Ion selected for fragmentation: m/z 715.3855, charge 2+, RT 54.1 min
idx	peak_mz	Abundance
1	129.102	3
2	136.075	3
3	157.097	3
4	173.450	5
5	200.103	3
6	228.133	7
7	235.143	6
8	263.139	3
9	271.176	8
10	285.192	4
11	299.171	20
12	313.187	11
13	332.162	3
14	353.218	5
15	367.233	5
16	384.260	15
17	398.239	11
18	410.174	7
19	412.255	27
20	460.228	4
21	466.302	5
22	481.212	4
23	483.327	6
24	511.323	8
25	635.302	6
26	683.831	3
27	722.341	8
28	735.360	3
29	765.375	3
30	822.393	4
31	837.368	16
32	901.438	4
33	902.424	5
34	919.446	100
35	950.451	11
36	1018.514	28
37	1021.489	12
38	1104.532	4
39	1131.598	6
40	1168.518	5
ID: VGAAIVPSSTGNTQK (prob. 99%)
Mods: none; Chemical formula: C60H104N18O22; Backbone bonds with an ion: 7 of 14
Assigned peaks:
y_9	919.45
y_10	1018.51
b_5	412.26
b_4	299.17
a_5	384.26
int(GAAI)	313.19
a_4	271.18
b_6	511.32
b_3	228.13
a_6	483.33
y_11	1131.60
y_9-NH3	902.42
y_8	822.39
y_9^2	460.23
y_9-H2O	901.44
int(GAA)	200.10
a_2	129.10
y_7	735.36
b_2	157.10
Another precursor seems to contribute: YVM[+15.9949]ALDSGTTSNR [z=2] - b_2 263.14, b_3 410.17, b_4 481.21, y_7 722.34, y_8 837.37, y_9 950.45, y_10 1021.49, y_11 1168.52

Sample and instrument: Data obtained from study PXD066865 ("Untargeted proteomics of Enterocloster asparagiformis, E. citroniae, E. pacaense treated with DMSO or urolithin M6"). Experimental condition: material: cell lysate; treatment: vehicle (DMSO); time: 4 h. Proteolysis: trypsin. MS instrument: Orbitrap Fusion.